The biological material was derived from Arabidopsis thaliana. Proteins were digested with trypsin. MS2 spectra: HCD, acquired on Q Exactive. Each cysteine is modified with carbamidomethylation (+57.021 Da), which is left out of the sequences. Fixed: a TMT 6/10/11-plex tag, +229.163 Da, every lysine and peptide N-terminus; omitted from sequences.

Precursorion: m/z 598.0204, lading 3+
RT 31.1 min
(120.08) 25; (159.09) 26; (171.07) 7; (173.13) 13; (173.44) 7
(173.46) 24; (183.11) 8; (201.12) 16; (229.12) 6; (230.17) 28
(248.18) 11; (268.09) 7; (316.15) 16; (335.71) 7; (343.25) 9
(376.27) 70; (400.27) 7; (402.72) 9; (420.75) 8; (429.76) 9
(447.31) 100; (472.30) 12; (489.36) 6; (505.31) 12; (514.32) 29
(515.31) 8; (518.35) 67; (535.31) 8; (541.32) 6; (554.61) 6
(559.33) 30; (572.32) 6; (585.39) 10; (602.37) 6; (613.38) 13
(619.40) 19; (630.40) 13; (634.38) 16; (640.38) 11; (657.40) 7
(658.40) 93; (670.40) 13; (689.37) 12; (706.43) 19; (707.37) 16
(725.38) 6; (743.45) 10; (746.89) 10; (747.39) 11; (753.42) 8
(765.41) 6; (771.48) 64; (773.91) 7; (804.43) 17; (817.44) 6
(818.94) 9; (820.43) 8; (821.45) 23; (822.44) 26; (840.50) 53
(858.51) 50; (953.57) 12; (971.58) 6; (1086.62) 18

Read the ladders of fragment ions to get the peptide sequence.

The precursor is at m/z 598.0204, its charge is 3+, and its neutral mass is 1791.039 Da.

The y ladder begins at 19.018 (water plus a proton) and is read from the C-terminus:
y1 376.27: +357.25 = K(+229.16)
y2 447.31: +71.04 = A
y3 518.35: +71.04 = A
y4 619.40: +101.05 = T
y5 706.43: +87.03 = S
y6 821.45: +115.02 = D
Final y -> MH+: 970.60 = residues left unassigned

The b ions, taken from the N-terminus, build up from a proton (1.007):
b1 343.25: +342.24 = L/I with the terminal +229.16
b2 472.30: +129.05 = E
b3 559.33: +87.03 = S
b4 658.40: +99.07 = V
b5 771.48: +113.08 = L/I
b6 858.51: +87.03 = S
b8 1086.62: +228.11 = a mass that would fit D + L/I, or E + V, or M + P

The complement of y 821.45 lies 113.09 from b 858.51: L/I

The assignment is LESVLSLDSTAAK, and calculation gives its mass as 1791.040 Da. The ladders do not distinguish L from I.

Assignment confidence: confident
Interpreted peaks:
376.27,y1
447.31,y2
518.35,y3
619.40,y4
706.43,y5
821.45,y6
343.25,b1
472.30,b2
559.33,b3
658.40,b4
771.48,b5
858.51,b6
1086.62,b8
602.37,y4-NH3
804.43,y6-NH3
402.72,y6-NH3 2+
541.32,b3-H2O
640.38,b4-H2O
840.50,b6-H2O
630.40,a4
173.13,int(LS-CO)
183.11,int(LS-H2O)
201.12,int(LS)
229.12,int(LD)
316.15,int(ESV)
230.17,intact tag